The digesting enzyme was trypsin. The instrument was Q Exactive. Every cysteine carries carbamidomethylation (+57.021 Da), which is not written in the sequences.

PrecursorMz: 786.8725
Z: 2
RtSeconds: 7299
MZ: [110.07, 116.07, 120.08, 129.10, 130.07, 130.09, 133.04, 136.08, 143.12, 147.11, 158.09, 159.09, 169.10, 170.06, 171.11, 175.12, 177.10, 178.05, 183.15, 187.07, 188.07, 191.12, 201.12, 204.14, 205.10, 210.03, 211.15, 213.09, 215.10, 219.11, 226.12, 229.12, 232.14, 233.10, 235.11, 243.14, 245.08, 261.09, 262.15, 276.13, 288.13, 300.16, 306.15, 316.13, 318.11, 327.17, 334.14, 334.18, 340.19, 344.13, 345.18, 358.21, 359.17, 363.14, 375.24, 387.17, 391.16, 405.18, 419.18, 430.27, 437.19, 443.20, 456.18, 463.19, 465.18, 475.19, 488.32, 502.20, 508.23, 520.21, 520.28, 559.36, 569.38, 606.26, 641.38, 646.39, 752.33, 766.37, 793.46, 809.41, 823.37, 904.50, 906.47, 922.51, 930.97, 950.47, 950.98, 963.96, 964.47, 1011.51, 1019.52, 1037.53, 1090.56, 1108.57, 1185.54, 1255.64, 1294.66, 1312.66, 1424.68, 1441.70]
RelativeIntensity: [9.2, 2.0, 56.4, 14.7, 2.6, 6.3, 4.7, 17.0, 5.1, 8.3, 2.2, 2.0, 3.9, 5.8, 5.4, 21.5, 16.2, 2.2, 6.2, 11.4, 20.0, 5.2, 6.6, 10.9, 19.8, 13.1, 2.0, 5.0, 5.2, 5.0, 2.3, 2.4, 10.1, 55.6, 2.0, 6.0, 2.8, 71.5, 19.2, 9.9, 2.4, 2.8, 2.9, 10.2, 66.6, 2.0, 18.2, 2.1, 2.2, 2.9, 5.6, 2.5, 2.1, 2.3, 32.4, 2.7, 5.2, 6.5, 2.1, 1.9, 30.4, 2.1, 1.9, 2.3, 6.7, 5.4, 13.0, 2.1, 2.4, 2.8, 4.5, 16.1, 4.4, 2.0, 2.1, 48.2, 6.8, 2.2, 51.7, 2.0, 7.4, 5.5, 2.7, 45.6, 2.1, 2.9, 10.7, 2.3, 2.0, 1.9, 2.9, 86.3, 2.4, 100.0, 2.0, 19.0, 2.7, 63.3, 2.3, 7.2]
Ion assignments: y1 at 175.12, y2 at 262.15, y3 at 375.24, y4 at 488.32, y5 at 559.36, y6 at 646.39, y7 at 793.46, y8 at 922.51, y9 at 1037.53, y10 at 1108.57, y11 at 1255.64, y12 at 1312.66, y13 at 1441.70, b2 at 261.09, b3 at 318.11, b4 at 465.18, y1-NH3 at 158.09, y3-NH3 at 358.21, y8-H2O at 904.50, y9-H2O at 1019.52, y10-H2O at 1090.56, y13-NH3 at 1424.68, a2 at 233.10, a4 at 437.19, internal GF-CO at 177.10, internal EG at 187.07, internal FA-CO at 191.12, internal LS at 201.12, internal GF at 205.10, internal FA at 219.11, internal FS at 235.11, internal DE at 245.08, internal GFA at 276.13, internal FSA-H2O at 288.13, internal FSA at 306.15, internal EGF at 334.14, internal GFAD at 391.16, internal EGFA at 405.18, imm. F at 120.08
Putative peptide: MEGFADEFSAILSR
Confidence: 99%
Formula: C69H105N17O23S; Theoretical neutral mass: 1571.7290 Da; Matched intensity: 76%; Order taken from the database: none